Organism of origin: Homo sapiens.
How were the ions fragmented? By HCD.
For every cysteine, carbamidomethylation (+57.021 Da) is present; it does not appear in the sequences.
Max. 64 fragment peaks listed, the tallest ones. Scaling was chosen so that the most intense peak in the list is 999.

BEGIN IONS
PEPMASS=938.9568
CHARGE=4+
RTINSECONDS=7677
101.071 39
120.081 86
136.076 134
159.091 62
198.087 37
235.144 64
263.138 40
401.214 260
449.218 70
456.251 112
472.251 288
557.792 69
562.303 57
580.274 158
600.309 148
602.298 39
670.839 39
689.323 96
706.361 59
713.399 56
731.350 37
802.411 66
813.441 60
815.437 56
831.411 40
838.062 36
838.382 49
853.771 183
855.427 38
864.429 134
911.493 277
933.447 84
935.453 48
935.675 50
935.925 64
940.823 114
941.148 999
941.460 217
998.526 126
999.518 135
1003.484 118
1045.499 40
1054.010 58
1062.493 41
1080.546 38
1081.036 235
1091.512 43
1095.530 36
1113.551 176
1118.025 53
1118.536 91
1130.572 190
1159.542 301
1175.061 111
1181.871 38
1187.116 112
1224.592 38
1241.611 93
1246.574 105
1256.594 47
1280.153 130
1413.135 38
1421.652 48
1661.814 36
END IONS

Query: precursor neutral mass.
From (m/z − 1.00728) × 4 we get 3751.798 Da.

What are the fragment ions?
imm Q (101.071), imm F (120.081), imm Y (136.076), y(3) (401.214), y(8)^2+ (456.251), y(4) (472.251), b(9)^2+ (557.792), y(5) (600.309), b(11)^2+ (670.839), b(12)^2+ (706.361), y(6) (713.399), b(6) (815.437), b(21)^3+ (838.062), b(15)-H2O^2+ (855.427), b(15)^2+ (864.429), y(8) (911.493), y(9) (998.526), b(17)^2+ (1003.484), b(18)-NH3^2+ (1045.499), b(18)^2+ (1054.010), y(10) (1113.551), b(19)^2+ (1118.025), b(19)^2+ 13C (1118.536), b(20)^2+ (1175.061), y(11)-NH3 (1224.592), y(11) (1241.611), b(21)^2+ (1256.594), y(25)^2+ (1413.135), b(24)^2+ (1421.652)

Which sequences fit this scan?
FLNRFHLGEPEASTQFMTQNYQDSPTLQAPRE
Est. probability: 0.99

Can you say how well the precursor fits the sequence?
+7.8 ppm, based on a calculated m/z of 938.9495.

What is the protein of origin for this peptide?
Phosphatidylethanolamine-binding protein 4 (PEBP4, Q96S96), residues 180 to 211.